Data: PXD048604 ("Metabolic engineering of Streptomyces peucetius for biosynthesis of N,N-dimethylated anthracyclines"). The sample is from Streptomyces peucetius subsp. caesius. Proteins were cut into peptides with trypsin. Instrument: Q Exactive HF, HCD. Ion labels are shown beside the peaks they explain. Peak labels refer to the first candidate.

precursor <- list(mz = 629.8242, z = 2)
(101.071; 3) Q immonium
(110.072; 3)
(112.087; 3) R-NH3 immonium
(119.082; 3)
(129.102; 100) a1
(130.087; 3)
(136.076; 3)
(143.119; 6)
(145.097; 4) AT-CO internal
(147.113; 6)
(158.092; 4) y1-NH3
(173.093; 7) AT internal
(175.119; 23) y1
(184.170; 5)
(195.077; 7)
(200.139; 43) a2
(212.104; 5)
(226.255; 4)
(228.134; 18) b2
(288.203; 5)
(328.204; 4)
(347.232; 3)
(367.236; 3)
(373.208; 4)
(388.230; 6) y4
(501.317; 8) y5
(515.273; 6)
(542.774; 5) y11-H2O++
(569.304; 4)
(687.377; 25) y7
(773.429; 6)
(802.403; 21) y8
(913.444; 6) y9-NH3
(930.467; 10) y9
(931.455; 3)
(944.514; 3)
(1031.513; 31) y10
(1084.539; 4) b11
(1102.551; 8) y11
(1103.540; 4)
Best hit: [+57.0215]-VATQDGEIGGVR - 0.85
Elemental formula: C51H87N17O20 | Precursor error: +2.0 ppm | Explained intensity: 79% | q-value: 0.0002 | Protein match: Putative cytochrome P450 (cyp7863, Q70AS3) | Species: Streptomyces peucetius | Stretches of unproven order: G6-E7, G9-V11